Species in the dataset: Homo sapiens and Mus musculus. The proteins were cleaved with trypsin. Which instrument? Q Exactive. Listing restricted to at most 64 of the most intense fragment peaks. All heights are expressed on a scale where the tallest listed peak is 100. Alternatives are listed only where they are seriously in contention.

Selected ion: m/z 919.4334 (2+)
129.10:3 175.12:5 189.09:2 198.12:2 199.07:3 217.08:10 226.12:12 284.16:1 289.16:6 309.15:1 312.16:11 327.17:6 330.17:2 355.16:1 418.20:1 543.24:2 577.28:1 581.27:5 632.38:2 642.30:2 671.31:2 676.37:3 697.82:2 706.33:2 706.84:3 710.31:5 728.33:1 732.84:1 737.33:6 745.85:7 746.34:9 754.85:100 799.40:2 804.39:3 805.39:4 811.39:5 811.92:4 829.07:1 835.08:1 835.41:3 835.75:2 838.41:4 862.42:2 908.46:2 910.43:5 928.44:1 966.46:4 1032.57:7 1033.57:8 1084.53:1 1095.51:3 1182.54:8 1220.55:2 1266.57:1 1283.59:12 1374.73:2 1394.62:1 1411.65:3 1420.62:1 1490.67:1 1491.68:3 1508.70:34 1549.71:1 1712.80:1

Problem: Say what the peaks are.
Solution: 175.12 [y1]; 289.16 [y2]; 418.20 [y3]; 581.27 [y4]; 710.31 [y5]; 838.41 [y6]; 966.46 [y7]; 1095.51 [y8]; 1182.54 [y9]; 1283.59 [y10]; 642.30 [y10(2+)]; 1411.65 [y11]; 706.33 [y11(2+)]; 1508.70 [y12]; 754.85 [y12(2+)]; 811.39 [y13(2+)]; 217.08 [b2]; 330.17 [b3]; 1549.71 [b13]; 1266.57 [y10-NH3]; 1394.62 [y11-NH3]; 697.82 [y11-NH3(2+)]; 1491.68 [y12-NH3]; 745.85 [y12-H2O(2+)]; 746.34 [y12-NH3(2+)]; 199.07 [b2-H2O]; 312.16 [b3-H2O]; 189.09 [a2]; 910.43 [p-H2O(2+)]; 198.12 [int. PQ-CO]; 226.12 [int. PQ]; 309.15 [int. PQT-H2O]; 327.17 [int. PQT]; 543.24 [int. PQTSE]; 706.84 [y11(2+) iso1]

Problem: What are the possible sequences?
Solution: DTIPQTSEQKEYENR 99%

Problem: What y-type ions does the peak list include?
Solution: y1, y2, y3, y4, y5, y6, y7, y8, y9, y10, y11, y12 and y13.